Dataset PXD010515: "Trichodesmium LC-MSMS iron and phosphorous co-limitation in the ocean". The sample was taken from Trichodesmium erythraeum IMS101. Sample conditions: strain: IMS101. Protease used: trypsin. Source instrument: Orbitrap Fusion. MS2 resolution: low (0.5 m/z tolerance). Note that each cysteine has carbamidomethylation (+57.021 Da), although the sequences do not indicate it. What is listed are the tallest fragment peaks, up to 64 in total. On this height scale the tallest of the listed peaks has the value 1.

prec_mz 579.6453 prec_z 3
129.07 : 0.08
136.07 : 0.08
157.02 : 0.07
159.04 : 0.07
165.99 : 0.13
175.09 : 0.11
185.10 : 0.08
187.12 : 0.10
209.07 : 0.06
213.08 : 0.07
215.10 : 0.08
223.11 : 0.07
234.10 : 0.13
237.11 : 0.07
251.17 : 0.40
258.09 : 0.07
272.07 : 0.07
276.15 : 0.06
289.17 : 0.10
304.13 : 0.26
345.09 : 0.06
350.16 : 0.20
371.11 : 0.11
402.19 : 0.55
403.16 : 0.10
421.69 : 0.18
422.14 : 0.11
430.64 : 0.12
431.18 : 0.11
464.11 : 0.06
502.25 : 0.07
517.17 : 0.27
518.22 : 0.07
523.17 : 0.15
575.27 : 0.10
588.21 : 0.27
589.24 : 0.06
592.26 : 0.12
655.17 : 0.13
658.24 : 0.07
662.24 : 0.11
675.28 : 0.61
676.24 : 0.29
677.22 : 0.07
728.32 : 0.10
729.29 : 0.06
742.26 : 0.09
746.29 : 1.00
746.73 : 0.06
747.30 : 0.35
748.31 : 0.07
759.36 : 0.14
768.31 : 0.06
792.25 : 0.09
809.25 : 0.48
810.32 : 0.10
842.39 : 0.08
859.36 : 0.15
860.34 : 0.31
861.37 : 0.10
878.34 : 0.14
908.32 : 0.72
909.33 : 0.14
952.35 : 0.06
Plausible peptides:
  M(+15.99)KSVLTTTIASADLGGR, 99%
Modified residues: oxidation on M1
Formula: C72H129N21O26S
Calculated monoisotopic mass: 1735.9138 Da
Intensity explained: 46%
Cleavages seen: 10 of 16
Protein: Phycobilisome protein (Tery_0983, Q117G1)
Residues whose order the peaks leave open: M1-K2, S3-L5
Interpreted peaks:
* 746.29 = y8
* 675.28 = y7
* 402.19 = y4
* 860.34 = b8-H2O
* 517.17 = y5
* 588.21 = y6
* 859.36 = y9
* 878.34 = b8
* 759.36 = b7-H2O
* 430.64 = y9^2 or b8-H2O^2
* 175.09 = y1
* 861.37 = b8-H2O iso1
* 289.17 = y3
* 575.27 = b5
* 728.32 = y8-H2O
* 403.16 = y4 iso1
* 842.39 = y9-NH3
* 215.10 = y2-NH3
* 258.09 = b2-H2O
* 518.22 = y5 iso1
* 272.07 = y3-NH3
* 157.02 = y1-H2O
* 276.15 = b2
* 589.24 = y6 iso1
* 345.09 = b3-H2O